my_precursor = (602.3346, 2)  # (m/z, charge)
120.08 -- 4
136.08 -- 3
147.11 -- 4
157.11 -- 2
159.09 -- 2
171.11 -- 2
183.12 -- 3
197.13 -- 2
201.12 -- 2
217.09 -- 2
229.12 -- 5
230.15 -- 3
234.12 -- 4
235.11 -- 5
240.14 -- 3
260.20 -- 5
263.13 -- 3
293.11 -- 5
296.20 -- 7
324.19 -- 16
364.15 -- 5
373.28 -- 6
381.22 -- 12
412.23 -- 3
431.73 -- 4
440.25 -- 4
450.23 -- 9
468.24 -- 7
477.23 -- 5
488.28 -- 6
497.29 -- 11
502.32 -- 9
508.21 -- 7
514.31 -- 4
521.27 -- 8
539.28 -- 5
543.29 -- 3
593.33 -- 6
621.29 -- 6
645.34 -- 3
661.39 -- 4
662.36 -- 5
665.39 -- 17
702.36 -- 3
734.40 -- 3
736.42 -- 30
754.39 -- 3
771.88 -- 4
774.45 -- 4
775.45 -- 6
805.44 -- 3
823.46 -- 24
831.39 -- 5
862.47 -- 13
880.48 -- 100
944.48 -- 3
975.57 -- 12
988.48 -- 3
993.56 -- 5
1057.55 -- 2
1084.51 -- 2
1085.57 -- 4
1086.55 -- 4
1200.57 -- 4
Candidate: (pyro)-QVIGSAYEIIK
How sure: 0.99
Could also be: none found
Mods: cyclisation to pyroglutamate on the N-terminus; Calculated monoisotopic mass: 1202.6547 Da; Mass error: -0.0 ppm; Intensity explained: 77%; Cleavages seen: 9 of 10; Source protein: L-lactate dehydrogenase C chain (LDHC, Q9TSX5); Observed mass: 1202.655 Da; Residues the ladder does not order: Q1-V2
Fragment assignments:
147.11	y1
260.20	y2
373.28	y3
502.32	y4
665.39	y5
736.42	y6
823.46	y7
412.23	y7^2+
880.48	y8
993.56	y9
497.29	y9^2+
324.19	b3
381.22	b4
468.24	b5
539.28	b6
831.39	b8
944.48	b9
1057.55	b10
805.44	y7-18
862.47	y8-18
431.73	y8-18^2+
975.57	y9-18
488.28	y9-18^2+
450.23	b5-18
521.27	b6-18
183.12	a2
296.20	a3
440.25	a5
593.33	p-18^2+
171.11	int IG
293.11	int YE
364.15	int AYE
477.23	int AYEI
136.08	Imm-Y

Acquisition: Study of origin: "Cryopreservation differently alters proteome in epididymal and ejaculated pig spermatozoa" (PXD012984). The sample was taken from Sus scrofa domesticus. Sperm pellets extracted in urea/thiourea/CHAPS buffer, cleaned by 1D SDS-PAGE, in-gel trypsin digestion; nanoLC C18 180 min gradient on TripleTOF 5600, data-dependent acquisition for the spectral library and SWATH for quantification. Conditions of this sample: material: spermatozoa. Protease used: trypsin. Mass spectrometer: TripleTOF 5600.